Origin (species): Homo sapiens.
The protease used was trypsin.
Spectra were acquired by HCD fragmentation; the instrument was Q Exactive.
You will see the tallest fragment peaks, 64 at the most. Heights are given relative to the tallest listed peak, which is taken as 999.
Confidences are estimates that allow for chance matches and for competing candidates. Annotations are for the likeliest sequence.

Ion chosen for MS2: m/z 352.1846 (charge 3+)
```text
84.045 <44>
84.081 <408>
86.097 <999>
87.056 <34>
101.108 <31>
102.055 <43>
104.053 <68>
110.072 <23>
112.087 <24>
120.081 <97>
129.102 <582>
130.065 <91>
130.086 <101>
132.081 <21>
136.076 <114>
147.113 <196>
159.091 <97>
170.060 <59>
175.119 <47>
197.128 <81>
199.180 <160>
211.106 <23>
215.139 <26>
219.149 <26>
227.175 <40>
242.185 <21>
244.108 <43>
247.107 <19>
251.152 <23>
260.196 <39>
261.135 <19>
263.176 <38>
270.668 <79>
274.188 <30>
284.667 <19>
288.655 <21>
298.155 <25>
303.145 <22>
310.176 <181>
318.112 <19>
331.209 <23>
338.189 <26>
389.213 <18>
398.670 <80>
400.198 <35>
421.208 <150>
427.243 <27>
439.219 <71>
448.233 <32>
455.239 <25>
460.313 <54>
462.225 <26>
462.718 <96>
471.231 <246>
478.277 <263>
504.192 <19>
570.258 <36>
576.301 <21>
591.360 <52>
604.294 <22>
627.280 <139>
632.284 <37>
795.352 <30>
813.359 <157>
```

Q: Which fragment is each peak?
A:
mz,ion
86.097,immonium L/I
129.102,y1-H2O
84.081,immonium K-NH3
471.231,y7 2+
147.113,y1
310.176,y2
813.359,y6
421.208,y3-H2O
627.280,y5
136.076,immonium Y
130.086,y1-NH3
159.091,immonium W
462.718,y7-NH3 2+
398.670,y6-NH3 2+
439.219,y3
104.053,immonium M
84.045,immonium E-H2O
244.108,internal WG
102.055,immonium E
570.258,y4
101.108,immonium K
795.352,y6-H2O
462.225,y7-H2O 2+
211.106,y3-H2O 2+
242.185,b2
318.112,internal GME
504.192,internal WGME

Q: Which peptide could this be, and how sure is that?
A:
1) LKWGMEYK (prob. 99%)

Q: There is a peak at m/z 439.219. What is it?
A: For m/z 439.219, the assignment is y3: the last 3 residues (EYK), charge 1+.

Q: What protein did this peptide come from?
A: Small nuclear ribonucleoprotein F (SNRPF, P62306), residues 23 to 30.

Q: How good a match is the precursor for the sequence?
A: Computed m/z 352.1845, giving +0.2 ppm error.